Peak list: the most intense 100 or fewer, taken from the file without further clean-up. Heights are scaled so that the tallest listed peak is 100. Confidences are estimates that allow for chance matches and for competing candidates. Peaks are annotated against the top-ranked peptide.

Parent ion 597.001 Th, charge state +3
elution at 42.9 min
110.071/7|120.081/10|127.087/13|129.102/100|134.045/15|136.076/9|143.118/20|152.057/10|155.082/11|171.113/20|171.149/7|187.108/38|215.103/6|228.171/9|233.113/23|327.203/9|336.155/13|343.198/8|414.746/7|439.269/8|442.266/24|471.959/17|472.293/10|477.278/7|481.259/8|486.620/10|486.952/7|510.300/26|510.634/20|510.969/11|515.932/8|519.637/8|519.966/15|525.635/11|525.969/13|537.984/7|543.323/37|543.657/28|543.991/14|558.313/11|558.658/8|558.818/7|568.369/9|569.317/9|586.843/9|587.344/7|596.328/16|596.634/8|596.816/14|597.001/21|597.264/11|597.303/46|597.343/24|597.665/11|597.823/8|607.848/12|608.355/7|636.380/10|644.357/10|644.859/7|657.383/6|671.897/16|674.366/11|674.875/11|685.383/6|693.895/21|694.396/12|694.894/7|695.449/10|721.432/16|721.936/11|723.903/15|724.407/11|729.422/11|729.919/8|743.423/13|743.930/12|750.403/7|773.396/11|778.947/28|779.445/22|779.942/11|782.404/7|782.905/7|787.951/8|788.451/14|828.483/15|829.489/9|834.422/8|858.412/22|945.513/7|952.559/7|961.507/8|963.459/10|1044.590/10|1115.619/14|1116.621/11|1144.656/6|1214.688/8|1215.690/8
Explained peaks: y1 +D at 134.045, y2 +V at 233.113, y8 at 828.483, y8^2+ at 414.746, y13^2+ at 674.366, y14^2+ +V at 723.903, y15^2+ +K at 787.951, y15^3+ at 525.635, y16^3+ +V at 558.658, b2 +DV at 215.103, b3 +K at 343.198, b4 +V at 442.266, b9 at 961.507, b9^2+ at 481.259, b12^2+ +PTK at 644.357, b13^2+ +V at 693.895, b14^2+ +V at 743.423, b15^2+ +A at 778.947, b13-NH3^2+ at 685.383, a2 at 187.108, precursor^3+ at 597.001, internal PTK at 327.203, imm. Y at 136.076, y15^3+ isotope at 525.969, b12^2+ isotope at 644.859, b13^2+ isotope at 694.396, b13^2+ 2nd isotope at 694.894, y14^2+ isotope at 724.407, b14^2+ isotope at 743.930, b15^2+ isotope at 779.445, b15^2+ 2nd isotope at 779.942, y15^2+ isotope at 788.451, y8 isotope at 829.489
Hits:
  DVKVYGKGNPTKVVAVD, probability 99%
Calculated mass: 1787.9781 Da; Backbone bonds with an ion: 10 of 16; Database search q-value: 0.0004; Source protein: Carbamoyl-phosphate synthase [ammonia], mitochondrial (CPS1, P31327); Position in protein: 208-224; Organism: Homo sapiens; Measured neutral mass: 1787.981 Da

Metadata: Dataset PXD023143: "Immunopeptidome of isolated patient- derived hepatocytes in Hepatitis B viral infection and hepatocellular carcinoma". The specimen is from Homo sapiens. Sample details: extract: HLA-I bound peptides (immunoprecipitation). The peptides under study were measured in the absence of a protease digestion step. How were the spectra acquired? On Orbitrap Fusion Lumos, using HCD.